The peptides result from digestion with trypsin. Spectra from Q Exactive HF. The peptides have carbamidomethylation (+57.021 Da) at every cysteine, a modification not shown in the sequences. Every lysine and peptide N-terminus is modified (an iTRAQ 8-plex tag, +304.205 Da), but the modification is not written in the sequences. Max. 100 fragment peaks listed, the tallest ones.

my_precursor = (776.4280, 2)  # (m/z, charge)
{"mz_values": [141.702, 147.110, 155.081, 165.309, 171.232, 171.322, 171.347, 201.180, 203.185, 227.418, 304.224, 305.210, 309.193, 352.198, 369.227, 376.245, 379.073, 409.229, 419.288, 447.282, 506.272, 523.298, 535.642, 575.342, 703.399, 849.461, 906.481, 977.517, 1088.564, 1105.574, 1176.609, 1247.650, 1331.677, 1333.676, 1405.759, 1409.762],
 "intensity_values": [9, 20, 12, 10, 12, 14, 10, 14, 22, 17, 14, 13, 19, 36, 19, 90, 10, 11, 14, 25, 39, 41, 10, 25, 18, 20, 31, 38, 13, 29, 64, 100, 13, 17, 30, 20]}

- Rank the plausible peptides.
  AAQAGPTQPGPPR
Confidence in the match: 0.99

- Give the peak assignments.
  155.081 int. GP; 352.198 y3-NH3; 369.227 y3; 376.245 b1; 419.288 a2; 447.282 b2; 506.272 y5-NH3; 523.298 y5; 575.342 b3; 703.399 b5; 849.461 y8; 906.481 y9; 977.517 y10; 1088.564 y11-NH3; 1105.574 y11; 1176.609 y12

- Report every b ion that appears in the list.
  b1, b2, b3 and b5.

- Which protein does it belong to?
  PHD finger protein 23 (PHF23, A0A8C2SFP2), residues 101 to 113.

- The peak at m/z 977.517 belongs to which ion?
  The ion y10 accounts for m/z 977.517: the last 10 residues (AGPTQPGPPR), charge 1+.

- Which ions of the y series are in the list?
  y3, y5, y8, y9, y10, y11 and y12.